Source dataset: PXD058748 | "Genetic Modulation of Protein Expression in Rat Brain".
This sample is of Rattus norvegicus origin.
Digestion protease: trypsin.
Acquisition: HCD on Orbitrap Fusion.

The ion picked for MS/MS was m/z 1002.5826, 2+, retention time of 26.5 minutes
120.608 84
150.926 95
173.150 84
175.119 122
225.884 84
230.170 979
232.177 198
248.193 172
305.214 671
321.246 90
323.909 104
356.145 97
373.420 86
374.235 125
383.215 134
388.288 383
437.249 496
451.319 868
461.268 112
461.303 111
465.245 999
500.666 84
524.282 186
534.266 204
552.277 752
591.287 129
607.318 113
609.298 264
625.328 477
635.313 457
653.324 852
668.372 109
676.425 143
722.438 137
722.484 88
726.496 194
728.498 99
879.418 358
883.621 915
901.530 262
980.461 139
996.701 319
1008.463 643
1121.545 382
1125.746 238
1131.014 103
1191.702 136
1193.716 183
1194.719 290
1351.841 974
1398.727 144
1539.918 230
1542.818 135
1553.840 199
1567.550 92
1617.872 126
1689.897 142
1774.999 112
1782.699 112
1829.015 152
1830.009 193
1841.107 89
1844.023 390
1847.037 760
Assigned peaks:
305.214: whole tag
356.145: internal PEE
437.249: a1
451.319: y1
465.245: b1
524.282: a2
534.266: b2-H2O
552.277: b2
625.328: a3
635.313: b3-H2O
653.324: b3
676.425: y6 2+
879.418: b5
883.621: y2
901.530: internal PEEIK[+304.2071]
980.461: a6
996.701: y3
1008.463: b6
1121.545: b7
1125.746: y4
1351.841: y6
1539.918: y8
1553.840: b8
Sequence: [+304.2071]-C[+57.0215]STPEEIK[+304.2071]K[+304.2071] [near certain]
PTMs: a TMTpro tag on the N-terminus, carbamidomethylation on C1, a TMTpro tag on K8 and a TMTpro tag on K9; Chemical formula: C69[13C]21H153N15[15N]6O26S; Theoretical neutral mass: 2003.1543 Da; Error: -1.8 ppm; Observed mass: 2003.151 Da